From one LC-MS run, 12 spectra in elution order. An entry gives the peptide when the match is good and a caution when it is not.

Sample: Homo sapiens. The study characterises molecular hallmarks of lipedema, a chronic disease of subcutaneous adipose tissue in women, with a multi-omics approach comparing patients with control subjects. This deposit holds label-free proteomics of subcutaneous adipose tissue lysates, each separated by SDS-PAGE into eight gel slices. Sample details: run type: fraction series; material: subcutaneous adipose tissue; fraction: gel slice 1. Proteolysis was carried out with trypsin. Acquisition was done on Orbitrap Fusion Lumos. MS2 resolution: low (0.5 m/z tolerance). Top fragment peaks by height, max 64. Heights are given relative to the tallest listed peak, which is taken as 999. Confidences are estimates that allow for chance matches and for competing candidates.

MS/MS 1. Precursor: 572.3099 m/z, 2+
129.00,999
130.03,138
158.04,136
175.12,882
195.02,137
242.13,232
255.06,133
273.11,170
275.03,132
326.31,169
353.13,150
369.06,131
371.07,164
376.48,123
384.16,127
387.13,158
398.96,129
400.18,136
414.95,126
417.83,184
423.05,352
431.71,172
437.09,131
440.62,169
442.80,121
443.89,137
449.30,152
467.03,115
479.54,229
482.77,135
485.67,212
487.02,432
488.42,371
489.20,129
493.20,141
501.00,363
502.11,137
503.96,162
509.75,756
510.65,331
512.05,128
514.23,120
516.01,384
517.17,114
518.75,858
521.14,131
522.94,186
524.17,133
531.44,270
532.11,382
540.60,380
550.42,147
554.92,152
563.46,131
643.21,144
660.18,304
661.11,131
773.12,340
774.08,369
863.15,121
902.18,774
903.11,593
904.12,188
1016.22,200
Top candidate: IKELQNAGDR
Posterior probability: 0.90
Precursor error: +0.8 ppm
Peak identities:
158.04,y1-NH3
175.12,y1
242.13,b2
353.13,b3-H2O
371.07,b3
387.13,y7 2+
467.03,b4-NH3
516.01,y9 2+
532.11,y5
563.46,p-H2O 2+
643.21,y6-NH3
660.18,y6
661.11,y6 isotope
773.12,y7
902.18,y8

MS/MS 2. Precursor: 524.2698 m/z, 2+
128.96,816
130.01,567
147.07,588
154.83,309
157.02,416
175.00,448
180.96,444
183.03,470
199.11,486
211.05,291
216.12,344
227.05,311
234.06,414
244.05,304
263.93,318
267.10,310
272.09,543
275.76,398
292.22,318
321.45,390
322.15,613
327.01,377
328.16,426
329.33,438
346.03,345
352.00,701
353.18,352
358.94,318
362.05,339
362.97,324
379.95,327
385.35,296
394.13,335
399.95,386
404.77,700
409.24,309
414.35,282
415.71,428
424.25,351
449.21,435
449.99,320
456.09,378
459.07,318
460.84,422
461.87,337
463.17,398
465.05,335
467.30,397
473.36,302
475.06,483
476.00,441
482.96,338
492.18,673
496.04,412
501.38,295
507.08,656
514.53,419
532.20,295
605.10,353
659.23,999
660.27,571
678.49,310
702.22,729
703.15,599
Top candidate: ESEPLSK[Carbamyl]SK
Posterior probability: 0.85
Precursor error: +0.6 ppm
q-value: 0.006
Protein: Monocarboxylate transporter 2 (SLC16A7, O60669)
Protein positions: 447-455
Peak identities:
147.07,y1
234.06,y2
346.03,b3
492.18,y4
605.10,y5
702.22,y6

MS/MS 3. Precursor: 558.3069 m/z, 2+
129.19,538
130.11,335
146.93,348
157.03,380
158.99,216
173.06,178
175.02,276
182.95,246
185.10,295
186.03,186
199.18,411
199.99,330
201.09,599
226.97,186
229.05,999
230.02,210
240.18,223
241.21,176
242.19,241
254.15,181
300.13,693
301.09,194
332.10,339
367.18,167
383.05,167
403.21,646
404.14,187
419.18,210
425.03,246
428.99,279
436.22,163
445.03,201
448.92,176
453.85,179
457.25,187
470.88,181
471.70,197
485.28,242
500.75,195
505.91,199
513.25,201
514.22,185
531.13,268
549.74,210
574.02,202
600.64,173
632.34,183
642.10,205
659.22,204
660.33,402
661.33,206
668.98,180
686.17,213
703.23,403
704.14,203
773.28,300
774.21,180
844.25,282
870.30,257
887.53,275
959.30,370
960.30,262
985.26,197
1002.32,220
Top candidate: IDALEK[Carbamyl]AGQK
Posterior probability: 0.90
Precursor error: +0.9 ppm
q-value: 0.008
Protein: Spectrin alpha chain, non-erythrocytic 1 (SPTAN1, Q13813)
Protein positions: 628-637
Peak identities:
146.93,y1
201.09,a2
229.05,b2
300.13,b3
332.10,y3
403.21,y4
404.14,y4 isotope
703.23,y6
704.14,y6 isotope
887.53,y8
1002.32,y9

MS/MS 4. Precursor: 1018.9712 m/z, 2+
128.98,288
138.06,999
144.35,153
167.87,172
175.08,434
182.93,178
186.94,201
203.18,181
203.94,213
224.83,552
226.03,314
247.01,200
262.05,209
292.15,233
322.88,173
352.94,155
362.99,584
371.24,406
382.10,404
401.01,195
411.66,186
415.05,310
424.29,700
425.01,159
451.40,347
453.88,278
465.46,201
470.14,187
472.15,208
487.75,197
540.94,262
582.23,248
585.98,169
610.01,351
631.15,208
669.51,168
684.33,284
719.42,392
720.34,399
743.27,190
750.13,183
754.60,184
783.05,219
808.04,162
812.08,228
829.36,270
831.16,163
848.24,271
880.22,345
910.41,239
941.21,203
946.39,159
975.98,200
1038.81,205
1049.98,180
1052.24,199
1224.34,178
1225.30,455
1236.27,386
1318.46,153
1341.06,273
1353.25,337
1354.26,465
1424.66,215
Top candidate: ELQAK[Carbamyl]AESSSDEAVADTSR
Posterior probability: 0.90
Precursor error: -0.8 ppm
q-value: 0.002
Protein: Laminin subunit alpha-4 (LAMA4, Q16363)
Protein positions: 678-696
Peak identities:
175.08,y1
262.05,y2
362.99,y3
371.24,b3
424.29,b4-H2O
425.01,b4-NH3
684.33,b6
719.42,y7
848.24,y8
946.39,y9-NH3
1224.34,y12
1318.46,b12
1353.25,y13
1424.66,y14

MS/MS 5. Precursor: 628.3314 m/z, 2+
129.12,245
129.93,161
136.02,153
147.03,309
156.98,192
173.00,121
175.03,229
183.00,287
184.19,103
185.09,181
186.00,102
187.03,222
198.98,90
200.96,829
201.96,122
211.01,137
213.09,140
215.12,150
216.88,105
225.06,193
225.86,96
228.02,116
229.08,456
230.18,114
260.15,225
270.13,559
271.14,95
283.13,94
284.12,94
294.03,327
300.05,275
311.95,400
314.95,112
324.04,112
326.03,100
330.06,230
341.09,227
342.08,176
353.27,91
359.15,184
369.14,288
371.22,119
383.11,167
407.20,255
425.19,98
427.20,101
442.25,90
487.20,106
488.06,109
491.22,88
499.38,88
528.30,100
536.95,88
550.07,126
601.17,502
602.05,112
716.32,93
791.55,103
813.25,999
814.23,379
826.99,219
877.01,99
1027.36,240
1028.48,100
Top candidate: EVTIPDLEPSR
Posterior probability: 0.90
Precursor error: +2.1 ppm
Peak identities:
156.98,y1-H2O
175.03,y1
200.96,a2
211.01,b2-H2O
229.08,b2
311.95,b3-H2O
330.06,b3
341.09,y3-H2O
359.15,y3
407.20,y7 2+
425.19,b4-H2O
488.06,y4
601.17,y5
602.05,y5 isotope
716.32,y6
813.25,y7
814.23,y7 isotope
1027.36,y9
1028.48,y9 isotope

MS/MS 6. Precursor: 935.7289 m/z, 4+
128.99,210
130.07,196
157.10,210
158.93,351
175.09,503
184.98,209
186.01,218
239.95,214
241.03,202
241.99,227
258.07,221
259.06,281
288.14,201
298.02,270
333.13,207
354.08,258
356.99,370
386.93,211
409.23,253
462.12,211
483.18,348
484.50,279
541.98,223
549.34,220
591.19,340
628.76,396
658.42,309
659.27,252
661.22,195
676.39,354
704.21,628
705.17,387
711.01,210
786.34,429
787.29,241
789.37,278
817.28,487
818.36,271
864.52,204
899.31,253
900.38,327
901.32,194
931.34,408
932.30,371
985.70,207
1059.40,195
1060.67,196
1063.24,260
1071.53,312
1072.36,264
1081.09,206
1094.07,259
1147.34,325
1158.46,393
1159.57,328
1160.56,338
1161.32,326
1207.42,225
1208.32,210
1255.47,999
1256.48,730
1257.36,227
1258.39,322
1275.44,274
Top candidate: RVYATILNAGTN[Deamidated]TDGFKEQGVTFPSGDIQEQLIR
Posterior probability: 0.45
Competing matches: RVYATILN[Deamidated]AGTNTDGFKEQGVTFPSGDIQEQLIR [0.20]; RVYATILNAGTNTDGFKEQ[Deamidated]GVTFPSGDIQEQLIR [0.10]; RVYATILNAGTNTDGFKEQGVTFPSGDIQ[Deamidated]EQLIR [0.05]
Peak identities under the best match:
128.99,a1 or b2 2+
175.09,y1
288.14,y2
409.23,b7 2+
462.12,a4
591.19,b5
658.42,y5
704.21,b6
786.34,y6
787.29,y6 isotope
789.37,a7
817.28,b7
818.36,b7 isotope
899.31,y7
985.70,b28 3+
1059.40,b10
1060.67,b20-H2O 2+
1071.53,y9
1072.36,y9 isotope
1158.46,y10
1159.57,y10 isotope
1160.56,b11
1255.47,y11
1256.48,y11 isotope
1275.44,b12

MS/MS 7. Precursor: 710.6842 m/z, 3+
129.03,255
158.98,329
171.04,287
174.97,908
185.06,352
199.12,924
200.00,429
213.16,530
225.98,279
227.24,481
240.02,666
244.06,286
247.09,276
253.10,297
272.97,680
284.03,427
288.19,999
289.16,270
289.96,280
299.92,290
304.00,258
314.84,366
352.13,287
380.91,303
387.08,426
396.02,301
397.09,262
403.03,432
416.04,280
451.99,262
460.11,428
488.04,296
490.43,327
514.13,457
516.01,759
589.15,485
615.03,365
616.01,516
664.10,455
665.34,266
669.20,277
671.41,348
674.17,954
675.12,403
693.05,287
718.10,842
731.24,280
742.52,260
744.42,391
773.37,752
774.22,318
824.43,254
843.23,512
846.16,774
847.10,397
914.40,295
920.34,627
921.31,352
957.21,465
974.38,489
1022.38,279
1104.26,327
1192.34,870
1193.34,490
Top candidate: TPM[Oxidation]GIVLDALEQQEEGIN[Deamidated]R
Posterior probability: 0.90
Precursor error: -0.1 ppm
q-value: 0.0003
Protein: PRA1 family protein 3 (ARL6IP5, O75915)
Protein positions: 160-178
Peak identities:
171.04,a2
174.97,y1
199.12,b2
289.96,y2
403.03,y3 or b4
460.11,y4
488.04,a5 or y8 2+
514.13,b10 2+
516.01,b5
589.15,y5
615.03,b6
718.10,y6
843.23,b8
846.16,y7
847.10,y7 isotope
914.40,b9
974.38,y8

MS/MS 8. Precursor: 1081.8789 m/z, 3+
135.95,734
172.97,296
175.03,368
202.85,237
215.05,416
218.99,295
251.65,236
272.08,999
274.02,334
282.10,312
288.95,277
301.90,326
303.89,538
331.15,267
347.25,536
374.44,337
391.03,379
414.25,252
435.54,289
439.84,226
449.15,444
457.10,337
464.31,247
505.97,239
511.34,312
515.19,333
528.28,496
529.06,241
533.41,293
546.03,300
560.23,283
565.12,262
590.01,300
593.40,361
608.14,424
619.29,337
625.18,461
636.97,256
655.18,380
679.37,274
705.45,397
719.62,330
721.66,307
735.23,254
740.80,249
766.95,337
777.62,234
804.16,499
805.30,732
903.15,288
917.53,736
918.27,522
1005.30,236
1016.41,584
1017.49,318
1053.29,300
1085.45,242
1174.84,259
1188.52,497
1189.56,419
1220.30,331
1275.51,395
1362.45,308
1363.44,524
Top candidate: KN[Deamidated]EPLASYLGYTVNSATASSGDVLYIAGQPR
Posterior probability: 0.80
Competing matches: KNEPLASYLGYTVN[Deamidated]SATASSGDVLYIAGQPR [0.05]
Protein: Integrin alpha-1 (ITGA1, P56199)
Protein positions: 428-458
Peak identities under the best match:
135.95,Imm-Y
175.03,y1
272.08,y2
457.10,y4
528.28,y5
565.12,b5-H2O
619.29,b11 2+
804.16,y7
917.53,y8
1016.41,y9
1085.45,y21 2+
1188.52,y11
1189.56,y11 isotope
1275.51,y12
1362.45,y13

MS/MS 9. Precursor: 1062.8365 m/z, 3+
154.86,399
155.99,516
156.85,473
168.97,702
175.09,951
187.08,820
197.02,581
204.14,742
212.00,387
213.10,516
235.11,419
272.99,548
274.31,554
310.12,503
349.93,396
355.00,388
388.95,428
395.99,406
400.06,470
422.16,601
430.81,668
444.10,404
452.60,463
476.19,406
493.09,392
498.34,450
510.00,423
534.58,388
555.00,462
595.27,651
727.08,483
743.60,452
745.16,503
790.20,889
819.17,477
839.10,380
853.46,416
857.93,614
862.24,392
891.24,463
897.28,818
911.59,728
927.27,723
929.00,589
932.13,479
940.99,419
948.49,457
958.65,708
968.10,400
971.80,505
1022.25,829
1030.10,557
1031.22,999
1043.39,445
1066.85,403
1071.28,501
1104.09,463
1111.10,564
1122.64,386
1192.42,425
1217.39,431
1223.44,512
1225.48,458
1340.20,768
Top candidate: DNLGGNSQTSM[Oxidation]IATISPAADNYEETLSTLR at M+1
Posterior probability: 0.90
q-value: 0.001
Protein: Kinesin-like protein KIF13A (KIF13A, Q9H1H9)
Protein positions: 315-344
Peak identities:
388.95,y3
476.19,y4
819.17,y7
940.99,y17 2+
1111.10,y9
1225.48,y10
1340.20,y11

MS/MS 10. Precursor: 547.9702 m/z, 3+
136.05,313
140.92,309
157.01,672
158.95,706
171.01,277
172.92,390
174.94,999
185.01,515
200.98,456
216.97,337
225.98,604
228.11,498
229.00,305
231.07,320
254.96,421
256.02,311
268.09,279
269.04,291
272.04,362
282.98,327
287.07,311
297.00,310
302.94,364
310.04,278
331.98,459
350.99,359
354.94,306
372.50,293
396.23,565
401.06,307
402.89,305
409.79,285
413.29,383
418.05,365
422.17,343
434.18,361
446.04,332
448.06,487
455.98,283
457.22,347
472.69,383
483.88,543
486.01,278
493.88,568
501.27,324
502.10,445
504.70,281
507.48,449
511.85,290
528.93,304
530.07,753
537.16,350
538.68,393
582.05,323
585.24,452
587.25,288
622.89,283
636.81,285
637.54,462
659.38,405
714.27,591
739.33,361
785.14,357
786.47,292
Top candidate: LAFLNVQAAEEALPR
Posterior probability: 0.90
Precursor error: +0.1 ppm
Peak identities:
157.01,a2 or y1-H2O
174.94,y1
185.01,b2
272.04,y2
585.24,y5
714.27,y6
786.47,b7

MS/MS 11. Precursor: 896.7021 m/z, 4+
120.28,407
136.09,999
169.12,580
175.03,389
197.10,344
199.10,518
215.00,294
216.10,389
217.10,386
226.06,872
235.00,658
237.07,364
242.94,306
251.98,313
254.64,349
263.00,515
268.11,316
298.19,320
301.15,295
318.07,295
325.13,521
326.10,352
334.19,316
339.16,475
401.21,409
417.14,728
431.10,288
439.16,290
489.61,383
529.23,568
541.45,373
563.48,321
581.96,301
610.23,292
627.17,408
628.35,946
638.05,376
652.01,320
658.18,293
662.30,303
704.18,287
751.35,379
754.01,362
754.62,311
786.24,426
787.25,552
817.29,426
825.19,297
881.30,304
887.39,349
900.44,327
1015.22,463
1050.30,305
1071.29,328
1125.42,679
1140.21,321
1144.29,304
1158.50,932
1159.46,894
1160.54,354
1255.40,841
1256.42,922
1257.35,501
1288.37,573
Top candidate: VYATILN[Deamidated]AGTNTDGFKEQGVTFPSGDIQEQLIR
Posterior probability: 0.35
Competing matches: VYATILNAGTN[Deamidated]TDGFKEQGVTFPSGDIQEQLIR [0.20]; VYATILNAGTNTDGFKEQ[Deamidated]GVTFPSGDIQEQLIR [0.15]; VYATILNAGTNTDGFKEQGVTFPSGDIQ[Deamidated]EQLIR [0.15]
Protein: Fatty acid synthase (FASN, P49327)
Protein positions: 242-274
Peak identities under the best match:
136.09,Imm-Y
175.03,y1
235.00,a2
263.00,b2
401.21,y3
417.14,b4-H2O
529.23,y4
658.18,y5
786.24,y6
825.19,b16-H2O 2+
1125.42,y20 2+
1158.50,y10

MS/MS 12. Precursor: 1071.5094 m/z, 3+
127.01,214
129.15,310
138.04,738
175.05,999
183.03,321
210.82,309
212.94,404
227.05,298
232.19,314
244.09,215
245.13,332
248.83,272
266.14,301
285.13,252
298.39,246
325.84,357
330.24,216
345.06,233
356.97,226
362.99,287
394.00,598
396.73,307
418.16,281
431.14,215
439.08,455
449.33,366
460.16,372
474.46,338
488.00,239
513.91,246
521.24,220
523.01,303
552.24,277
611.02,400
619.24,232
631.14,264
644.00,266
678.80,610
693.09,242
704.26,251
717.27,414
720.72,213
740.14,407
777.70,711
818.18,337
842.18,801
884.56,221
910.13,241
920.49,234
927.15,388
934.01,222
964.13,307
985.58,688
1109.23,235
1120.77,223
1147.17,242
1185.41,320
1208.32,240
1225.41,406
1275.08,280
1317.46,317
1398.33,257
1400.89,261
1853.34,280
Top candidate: not identified